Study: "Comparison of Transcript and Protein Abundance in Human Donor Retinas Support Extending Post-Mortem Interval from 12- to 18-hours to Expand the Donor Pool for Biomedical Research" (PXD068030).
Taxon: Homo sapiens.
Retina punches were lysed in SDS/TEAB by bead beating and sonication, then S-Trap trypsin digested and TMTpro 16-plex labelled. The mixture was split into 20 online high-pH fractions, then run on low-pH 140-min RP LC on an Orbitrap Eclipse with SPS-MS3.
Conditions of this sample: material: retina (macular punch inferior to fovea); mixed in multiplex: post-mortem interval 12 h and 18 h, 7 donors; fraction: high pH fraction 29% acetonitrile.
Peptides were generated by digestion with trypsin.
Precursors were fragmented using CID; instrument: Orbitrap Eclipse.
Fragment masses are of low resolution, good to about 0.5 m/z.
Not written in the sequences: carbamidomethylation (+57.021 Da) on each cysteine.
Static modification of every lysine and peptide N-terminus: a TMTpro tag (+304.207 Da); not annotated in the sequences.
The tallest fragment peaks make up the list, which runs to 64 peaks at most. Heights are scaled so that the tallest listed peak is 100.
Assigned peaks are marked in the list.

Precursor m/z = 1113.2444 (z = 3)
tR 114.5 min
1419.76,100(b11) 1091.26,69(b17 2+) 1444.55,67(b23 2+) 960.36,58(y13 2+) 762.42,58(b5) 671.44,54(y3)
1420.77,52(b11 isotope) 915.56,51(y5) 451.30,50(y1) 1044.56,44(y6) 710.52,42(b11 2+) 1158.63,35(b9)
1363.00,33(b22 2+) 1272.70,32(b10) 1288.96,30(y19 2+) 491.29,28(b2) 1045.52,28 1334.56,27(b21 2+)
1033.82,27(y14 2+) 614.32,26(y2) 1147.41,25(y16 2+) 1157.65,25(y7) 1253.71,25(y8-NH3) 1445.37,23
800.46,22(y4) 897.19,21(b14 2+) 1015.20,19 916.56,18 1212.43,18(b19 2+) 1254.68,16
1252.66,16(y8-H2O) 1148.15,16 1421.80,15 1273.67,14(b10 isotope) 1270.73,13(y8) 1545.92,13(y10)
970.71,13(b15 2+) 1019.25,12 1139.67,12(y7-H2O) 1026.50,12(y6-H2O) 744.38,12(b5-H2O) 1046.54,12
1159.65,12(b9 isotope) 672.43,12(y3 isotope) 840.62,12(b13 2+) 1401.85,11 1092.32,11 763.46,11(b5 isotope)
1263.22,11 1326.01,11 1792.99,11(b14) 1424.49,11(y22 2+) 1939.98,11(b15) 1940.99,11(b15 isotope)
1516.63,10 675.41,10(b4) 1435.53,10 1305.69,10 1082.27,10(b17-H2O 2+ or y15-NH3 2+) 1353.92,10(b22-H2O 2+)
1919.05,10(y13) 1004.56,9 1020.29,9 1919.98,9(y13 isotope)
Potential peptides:
1. GEPSSPGELNFPYLFQLLEDEGYK, secure, 99%
Mods: only the fixed ones; Formula: C142[13C]14H231N29[15N]4O47; Precursor error: +1.9 ppm; Backbone bonds with an ion: 18 of 23; Source protein: Putative hydroxypyruvate isomerase (HYI, Q5T013); Species: Homo sapiens; Residues whose order the peaks leave open: G1-E2, P3-S4, P6-E8, P12-Y13